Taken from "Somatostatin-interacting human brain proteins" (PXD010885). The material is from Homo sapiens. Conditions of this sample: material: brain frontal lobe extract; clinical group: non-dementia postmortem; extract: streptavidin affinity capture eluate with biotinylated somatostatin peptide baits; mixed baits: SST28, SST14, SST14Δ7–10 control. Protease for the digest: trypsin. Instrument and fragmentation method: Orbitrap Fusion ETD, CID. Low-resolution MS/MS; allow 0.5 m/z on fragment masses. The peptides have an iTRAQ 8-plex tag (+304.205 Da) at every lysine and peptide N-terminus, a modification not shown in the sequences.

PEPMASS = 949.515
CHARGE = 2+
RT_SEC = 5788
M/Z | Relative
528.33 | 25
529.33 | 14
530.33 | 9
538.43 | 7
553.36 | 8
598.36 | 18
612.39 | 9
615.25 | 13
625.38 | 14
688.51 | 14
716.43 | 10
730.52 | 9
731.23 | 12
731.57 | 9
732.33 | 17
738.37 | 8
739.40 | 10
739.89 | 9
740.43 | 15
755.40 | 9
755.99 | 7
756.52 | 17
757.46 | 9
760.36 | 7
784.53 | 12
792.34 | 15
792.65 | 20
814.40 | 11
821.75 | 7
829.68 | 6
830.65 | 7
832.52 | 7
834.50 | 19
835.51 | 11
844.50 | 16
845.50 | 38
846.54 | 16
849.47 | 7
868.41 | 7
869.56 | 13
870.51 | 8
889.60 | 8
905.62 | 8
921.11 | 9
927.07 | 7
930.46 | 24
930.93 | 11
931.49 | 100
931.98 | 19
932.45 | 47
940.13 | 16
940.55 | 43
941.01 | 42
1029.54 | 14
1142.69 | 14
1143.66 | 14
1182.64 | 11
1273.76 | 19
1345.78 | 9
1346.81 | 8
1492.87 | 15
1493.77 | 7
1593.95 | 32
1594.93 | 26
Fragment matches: 538.43 is y2, 625.38 is y3, 756.52 is y4, 869.56 is y5, 1182.64 is y8, 1345.78 is y9, 1492.87 is y10, 553.36 is b2, 716.43 is b3, 830.65 is b4, 1029.54 is b6, 1142.69 is b7, 1273.76 is b8, 739.40 is y4-17, 688.51 is a3, 941.01 is prec-18(2+), 757.46 is y4+i, 870.51 is y5+i, 1346.81 is y9+i, 1493.77 is y10+i
Ranking:
1. TFYNQAIMSSK 0.99
PTMs: only the fixed ones
Molecular formula: C71[13C]14H136N20[15N]2O24S
Calculated mass: 1897.0229 Da
Protein match: Methylcrotonoyl-CoA carboxylase beta chain, mitochondrial (MCCC2, Q9HCC0)
Protein positions: 194-204
Observed mass: 1897.015 Da